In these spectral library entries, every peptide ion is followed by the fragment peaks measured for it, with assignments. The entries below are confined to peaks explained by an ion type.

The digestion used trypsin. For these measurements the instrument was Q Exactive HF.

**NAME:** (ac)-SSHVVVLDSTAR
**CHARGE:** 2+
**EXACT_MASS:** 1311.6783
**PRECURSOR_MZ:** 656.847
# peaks
	158.092,165 "y1-NH3"
	175.119,457 "y1"
	326.145,444 "a3"
	336.132,288 "b3-H2O"
	354.140,996 "b3"
	434.234,399 "y4"
	453.212,365 "b4"
	549.267,141 "y5"
	552.280,148 "b5"
	761.409,568 "y7"
	860.484,1000 "y8"
	959.544,419 "y9"
//
Assignment confidence: near certain

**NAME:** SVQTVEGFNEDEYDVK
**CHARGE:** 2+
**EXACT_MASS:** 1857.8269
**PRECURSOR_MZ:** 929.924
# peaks
	120.081,551 "immonium F"
	129.102,1000 "y1-H2O"
	130.086,215 "y1-NH3"
	136.076,890 "immonium Y"
	147.113,308 "y1"
	159.113,727 "a2"
	187.108,506 "b2"
	229.155,130 "y2-NH3"
	246.182,489 "y2"
	315.165,327 "b3"
	359.122,109 "internal-NED"
	361.206,232 "y3"
	398.204,732 "b4-H2O"
	524.271,245 "y4"
	653.321,193 "y5"
	1215.538,151 "y10"
//
Assignment confidence: near certain

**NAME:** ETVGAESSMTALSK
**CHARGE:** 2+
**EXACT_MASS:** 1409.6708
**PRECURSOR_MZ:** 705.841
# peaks
	129.102,1000 "y1-H2O"
	130.086,118 "y1-NH3"
	147.112,145 "y1"
	203.102,132 "a2"
	213.087,440 "b2-H2O"
	216.134,133 "y2-H2O"
	228.132,63 "internal-VGA"
	231.096,107 "b2"
	234.144,126 "y2"
	258.107,89 "internal-GAE"
	312.155,185 "b3-H2O"
	329.182,62 "internal-TVGA"
	347.229,141 "y3"
	369.177,210 "b4-H2O"
	418.267,106 "y4"
	519.314,129 "y5"
	737.385,65 "y7"
	824.409,153 "y8"
	935.442,64 "y9-H2O"
	953.458,102 "y9"
	1081.514,259 "y11"
//
Assignment confidence: near certain

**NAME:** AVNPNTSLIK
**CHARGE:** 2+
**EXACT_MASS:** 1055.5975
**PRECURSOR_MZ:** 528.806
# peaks
	129.102,1000 "y1-H2O"
	130.086,166 "y1-NH3"
	143.118,533 "a2"
	147.112,264 "y1"
	171.112,249 "b2"
	260.197,87 "y2"
	285.157,58 "b3"
	295.139,39 "internal-PNT-H2O"
	313.150,78 "internal-PNT"
	400.183,40 "internal-PNTS"
	460.304,71 "y4"
	513.266,104 "internal-PNTSL"
	675.406,105 "y6"
	772.458,211 "y7"
	886.497,61 "y8"
//
Assignment confidence: near certain